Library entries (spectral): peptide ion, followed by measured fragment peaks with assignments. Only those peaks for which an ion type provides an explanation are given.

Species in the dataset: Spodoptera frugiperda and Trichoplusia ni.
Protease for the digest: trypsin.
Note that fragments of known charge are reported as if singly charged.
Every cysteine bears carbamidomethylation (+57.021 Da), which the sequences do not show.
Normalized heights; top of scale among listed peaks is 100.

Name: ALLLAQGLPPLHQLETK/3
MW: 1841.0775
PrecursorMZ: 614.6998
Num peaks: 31
147.113 1 y1+
157.134 9 a2+
185.129 13 b2+
186.088 2 int(QG)
199.181 4 int(LL-CO)
200.103 3 int(AQ)
227.176 3 int(LL)
248.161 4 y2+
257.125 8 int(AQG)
298.213 12 b3+
299.172 3 int(QGL)
313.187 1 int(LAQ)
370.209 4 int(LAQG)
411.297 2 b4+
573.314 1 int(PPLHQ)
588.344 1 y10++
618.347 2 y5+
671.878 1 y12-H2O++
686.399 2 int(PPLHQL)
755.406 5 y6+
868.495 1 y7+
965.543 11 y8+
1044.582 5 y9-H2O+
1062.595 100 y9+
1175.678 1 y10+
1232.701 9 y11+
1343.739 7 y12-NH3+
1360.756 1 y12+
1431.797 5 y13+
1544.885 2 y14+
1657.973 1 y15+
Match probability: 0.99

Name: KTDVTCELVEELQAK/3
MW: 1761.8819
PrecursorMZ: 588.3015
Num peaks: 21
129.103 12 y1-H2O+
147.113 8 y1+
201.124 17 y2-NH3+
218.150 11 y2+
229.119 15 int(VE)
259.093 6 int(EE)
290.081 6 int(CE)
329.182 9 y3-NH3+
346.209 12 y3+
444.245 10 b4+
459.293 19 y4+
527.283 7 b5-H2O+
545.292 13 b5+
699.368 15 y6-H2O+
705.327 16 b6+
717.380 100 y6+
816.453 73 y7+
834.367 97 b7+
919.458 7 a8+
947.451 71 b8+
1046.526 8 b9+
Match probability: 0.99

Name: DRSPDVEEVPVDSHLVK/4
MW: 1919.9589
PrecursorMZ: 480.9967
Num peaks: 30
129.102 2 y1-H2O+
130.086 3 y1-NH3+
147.113 5 y1+
169.134 14 int(VP-CO)
197.128 4 int(VP)
201.123 8 int(VE-CO)
213.087 2 int(PD)
229.117 4 int(VE)
231.097 3 int(EE-CO)
246.181 4 y2+
259.093 8 int(EE)
272.136 2 b2+
286.128 2 b5++
298.840 4 y8+++
359.167 5 b3+
453.208 3 int(DSHL)
456.222 3 b4+
497.289 2 y9++
536.247 4 int(PVDSH)
571.248 65 b5+
583.360 3 y5+
649.332 10 int(PVDSHL)
670.316 26 b6+
698.386 28 y6+
797.450 16 y7+
799.356 14 b7+
894.506 100 y8+
900.408 6 a8+
910.385 3 b8-H2O+
928.404 25 b8+
Match probability: 0.99